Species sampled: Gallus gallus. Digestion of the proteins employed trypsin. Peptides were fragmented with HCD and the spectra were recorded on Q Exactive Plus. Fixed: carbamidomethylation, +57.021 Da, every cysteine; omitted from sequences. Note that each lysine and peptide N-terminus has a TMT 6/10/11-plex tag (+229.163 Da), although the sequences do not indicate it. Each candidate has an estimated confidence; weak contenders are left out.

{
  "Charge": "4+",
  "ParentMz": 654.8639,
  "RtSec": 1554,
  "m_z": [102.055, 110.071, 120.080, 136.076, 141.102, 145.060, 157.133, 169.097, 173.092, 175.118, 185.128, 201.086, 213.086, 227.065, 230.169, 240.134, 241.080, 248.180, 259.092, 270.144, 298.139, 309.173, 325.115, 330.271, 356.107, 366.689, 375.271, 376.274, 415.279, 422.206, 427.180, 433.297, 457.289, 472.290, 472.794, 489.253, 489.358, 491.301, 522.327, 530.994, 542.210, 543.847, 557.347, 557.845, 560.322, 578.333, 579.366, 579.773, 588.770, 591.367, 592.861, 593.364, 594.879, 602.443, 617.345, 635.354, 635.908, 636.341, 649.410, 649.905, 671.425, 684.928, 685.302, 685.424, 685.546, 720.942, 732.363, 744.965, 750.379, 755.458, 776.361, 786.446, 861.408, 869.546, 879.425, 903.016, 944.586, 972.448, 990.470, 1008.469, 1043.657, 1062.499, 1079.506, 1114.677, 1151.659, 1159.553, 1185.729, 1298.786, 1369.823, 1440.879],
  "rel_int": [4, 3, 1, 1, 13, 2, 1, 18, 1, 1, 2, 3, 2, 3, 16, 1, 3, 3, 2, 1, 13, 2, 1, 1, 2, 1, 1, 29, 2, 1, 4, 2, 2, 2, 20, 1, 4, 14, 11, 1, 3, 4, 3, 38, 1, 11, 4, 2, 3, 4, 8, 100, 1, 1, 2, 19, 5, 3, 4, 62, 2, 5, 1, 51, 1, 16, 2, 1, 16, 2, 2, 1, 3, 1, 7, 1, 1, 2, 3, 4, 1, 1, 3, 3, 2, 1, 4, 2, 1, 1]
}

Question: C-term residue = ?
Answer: K = lysine.

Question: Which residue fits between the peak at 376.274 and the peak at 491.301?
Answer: The peaks are 115.027 apart, matching aspartate (D) with residue mass 115.027.

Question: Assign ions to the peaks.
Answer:
376.274  y1 +K
491.301  y2 +D
578.333  y3 +S
635.354  y4 +G
750.379  y5 +N(deam)
879.425  y6 +E
1008.469  y7 +E
1079.506  y8 +A
415.279  b3²⁺ +KLE
944.586  b4 +D
472.794  b4²⁺
522.327  b5²⁺ +V
1114.677  b6 +A
557.845  b6²⁺
1185.729  b7 +A
593.364  b7²⁺
649.905  b8²⁺ +L
685.424  b9²⁺ +A
1440.879  b10 +A
720.942  b10²⁺
560.322  y3-H2O
617.345  y4-H2O
309.173  y4-H2O²⁺
732.363  y5-H2O
366.689  y5-H2O²⁺
861.408  y6-H2O
579.773  y9-H2O²⁺
141.102  internal-AP-CO
145.060  internal-GS
157.133  internal-AL-CO
169.097  internal-AP
173.092  internal-AE-CO
185.128  internal-AL
201.086  internal-AE
240.134  internal-AAP
241.080  internal-EE-H2O
259.092  internal-EE
298.139  internal-PAE
427.180  internal-PAEE
542.210  internal-PAEEN(deam)
102.055  immonium E
230.169  whole tag

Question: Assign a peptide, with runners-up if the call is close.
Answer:
1. KLEDVAALAAPAEEN(deam)GSDK (99%)

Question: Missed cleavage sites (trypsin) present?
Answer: Missed after K1; count 1.

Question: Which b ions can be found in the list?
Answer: b3, b4, b5, b6, b7, b8, b9 and b10.

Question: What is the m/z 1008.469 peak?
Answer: m/z 1008.469: y7, the last 7 residues (EENGSDK), charge 1+.

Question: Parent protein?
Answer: protein-serine/threonine phosphatase (PPM1G, A0A8V0Y864), residues 512 to 530.